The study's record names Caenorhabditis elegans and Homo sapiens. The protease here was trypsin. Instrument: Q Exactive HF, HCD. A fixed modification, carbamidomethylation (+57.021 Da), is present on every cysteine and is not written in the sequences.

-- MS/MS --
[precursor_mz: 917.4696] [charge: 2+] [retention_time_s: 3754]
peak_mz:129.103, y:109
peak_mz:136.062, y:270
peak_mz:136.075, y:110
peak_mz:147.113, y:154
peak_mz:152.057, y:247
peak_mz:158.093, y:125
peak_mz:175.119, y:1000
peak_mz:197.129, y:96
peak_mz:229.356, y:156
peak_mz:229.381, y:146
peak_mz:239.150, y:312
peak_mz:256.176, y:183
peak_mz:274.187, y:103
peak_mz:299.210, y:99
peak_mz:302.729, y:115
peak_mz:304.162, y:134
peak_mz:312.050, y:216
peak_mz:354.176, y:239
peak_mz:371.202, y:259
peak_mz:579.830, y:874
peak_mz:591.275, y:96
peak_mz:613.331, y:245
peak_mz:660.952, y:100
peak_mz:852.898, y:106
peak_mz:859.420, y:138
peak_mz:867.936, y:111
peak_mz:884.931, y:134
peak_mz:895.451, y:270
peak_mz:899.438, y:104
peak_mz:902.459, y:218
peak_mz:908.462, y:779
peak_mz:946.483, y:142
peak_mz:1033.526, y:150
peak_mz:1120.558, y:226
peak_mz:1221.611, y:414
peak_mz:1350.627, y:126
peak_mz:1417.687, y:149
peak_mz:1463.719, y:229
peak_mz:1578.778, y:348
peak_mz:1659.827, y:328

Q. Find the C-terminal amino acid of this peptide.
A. Arginine, written R.

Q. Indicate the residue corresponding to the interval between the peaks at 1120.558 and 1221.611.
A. Gap: 101.053 | Match: threonine (T) | Residue mass: 101.048

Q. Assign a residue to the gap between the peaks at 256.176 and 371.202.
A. The residue matching the gap of 115.026 is aspartate (D), residue mass 115.027.

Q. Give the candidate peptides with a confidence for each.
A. VRDLETSSSGNASLIER
ID confidence: secure, 99%

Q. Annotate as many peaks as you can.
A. 175.119 [y1], 908.462 [precursor-H2O++], 1221.611 [y12], 1578.778 [y15], 1659.827 [b16], 239.150 [b2-NH3], 371.202 [b3], 613.331 [b5], 354.176 [b3-NH3], 1463.719 [y14], 1120.558 [y11], 256.176 [b2], 1033.526 [y10], 1417.687 [b14], 946.483 [y9], 859.420 [y16-NH3++], 304.162 [y2], 1350.627 [y13], 158.093 [y1-NH3], 867.936 [y16++]

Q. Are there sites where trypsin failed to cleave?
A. 1, namely after R2.